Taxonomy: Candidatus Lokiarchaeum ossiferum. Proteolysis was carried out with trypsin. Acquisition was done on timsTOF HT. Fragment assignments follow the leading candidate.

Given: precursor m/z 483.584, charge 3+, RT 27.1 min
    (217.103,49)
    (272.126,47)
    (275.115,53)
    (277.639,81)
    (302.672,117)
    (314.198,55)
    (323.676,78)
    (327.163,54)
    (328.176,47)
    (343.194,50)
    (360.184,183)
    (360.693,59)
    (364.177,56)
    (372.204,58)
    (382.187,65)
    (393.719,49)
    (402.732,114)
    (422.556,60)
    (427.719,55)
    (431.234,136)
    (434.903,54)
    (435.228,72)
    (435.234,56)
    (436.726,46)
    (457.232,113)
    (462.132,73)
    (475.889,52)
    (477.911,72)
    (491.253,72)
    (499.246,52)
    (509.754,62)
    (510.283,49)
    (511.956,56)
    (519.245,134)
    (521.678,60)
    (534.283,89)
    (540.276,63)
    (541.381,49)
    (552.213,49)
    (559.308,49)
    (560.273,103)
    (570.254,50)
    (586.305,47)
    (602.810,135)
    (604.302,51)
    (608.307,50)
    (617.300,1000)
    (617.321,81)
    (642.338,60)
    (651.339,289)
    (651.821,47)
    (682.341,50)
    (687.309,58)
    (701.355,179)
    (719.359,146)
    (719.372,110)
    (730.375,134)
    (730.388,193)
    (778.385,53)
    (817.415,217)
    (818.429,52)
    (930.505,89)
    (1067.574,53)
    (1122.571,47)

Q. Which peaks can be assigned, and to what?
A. y3 = 431.234; y4 = 560.273; y5 = 617.300; y6 = 730.388; y7 = 817.415; y8 = 930.505; y9(2+) = 534.283; y10(2+) = 602.810; y11(2+) = 651.339; b3 = 382.187; b4 = 519.245; b6 = 719.359; b6(2+) = 360.184; b9(2+) = 509.754; y4-NH3(2+) = 272.126; y8-NH3(2+) = 457.232; y11-H2O(2+) = 642.338; b3-H2O = 364.177; b6-H2O = 701.355; a4 = 491.253; precursor-NH3(3+) = 477.911

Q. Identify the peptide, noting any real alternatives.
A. FPHHLSIGEQQR
Match probability: 99%